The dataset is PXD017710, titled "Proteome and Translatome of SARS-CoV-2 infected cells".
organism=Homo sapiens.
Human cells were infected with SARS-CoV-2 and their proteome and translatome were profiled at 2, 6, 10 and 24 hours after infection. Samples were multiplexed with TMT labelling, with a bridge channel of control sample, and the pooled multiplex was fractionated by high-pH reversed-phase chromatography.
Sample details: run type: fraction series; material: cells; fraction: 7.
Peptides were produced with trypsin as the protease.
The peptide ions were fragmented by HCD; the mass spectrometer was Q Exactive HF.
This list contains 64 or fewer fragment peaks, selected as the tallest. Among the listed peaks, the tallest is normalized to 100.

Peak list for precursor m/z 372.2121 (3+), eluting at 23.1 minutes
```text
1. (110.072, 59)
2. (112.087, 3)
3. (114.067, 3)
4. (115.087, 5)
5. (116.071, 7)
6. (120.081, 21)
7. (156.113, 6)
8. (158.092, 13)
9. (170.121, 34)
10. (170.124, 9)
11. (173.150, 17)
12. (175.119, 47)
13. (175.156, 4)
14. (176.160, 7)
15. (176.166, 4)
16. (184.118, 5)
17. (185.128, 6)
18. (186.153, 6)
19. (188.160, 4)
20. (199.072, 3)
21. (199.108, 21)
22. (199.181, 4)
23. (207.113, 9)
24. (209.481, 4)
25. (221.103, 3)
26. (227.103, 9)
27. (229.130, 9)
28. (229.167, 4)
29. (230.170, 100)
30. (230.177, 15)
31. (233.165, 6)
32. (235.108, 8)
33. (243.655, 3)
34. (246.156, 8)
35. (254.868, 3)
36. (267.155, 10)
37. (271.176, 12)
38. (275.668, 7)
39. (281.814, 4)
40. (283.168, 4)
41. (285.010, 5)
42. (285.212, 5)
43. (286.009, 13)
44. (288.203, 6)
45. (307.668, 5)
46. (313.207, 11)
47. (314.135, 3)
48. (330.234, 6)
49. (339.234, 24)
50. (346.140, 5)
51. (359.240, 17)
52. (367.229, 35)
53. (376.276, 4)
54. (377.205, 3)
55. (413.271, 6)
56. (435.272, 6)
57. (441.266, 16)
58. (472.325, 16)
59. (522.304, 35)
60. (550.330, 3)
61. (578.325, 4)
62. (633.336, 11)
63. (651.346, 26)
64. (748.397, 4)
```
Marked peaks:
y1: 175.119
y2: 288.203
y3: 435.272
y4: 522.304
y5: 651.346
y6: 748.397
b1: 367.229
b1++: 184.118
y1-NH3: 158.092
y2-NH3: 271.176
y5-H2O: 633.336
a1: 339.234
internal-PES: 314.135
imm. H: 110.072
imm. R-NH3: 112.087
imm. F: 120.081
whole tag: 230.170
Rank 1: (tmt)-HPESFIR (confidence 99%)
PTMs: a TMT 6/10/11-plex tag on the N-terminus | Intensity explained: 53% | Backbone bonds with an ion: 6 of 6 | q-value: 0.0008 | Source protein: ATPase family gene 2 protein homolog A (AFG2A, Q8NB90) | Location: 649-655 | Measured neutral mass: 1113.614 Da | Stretches of unproven order: none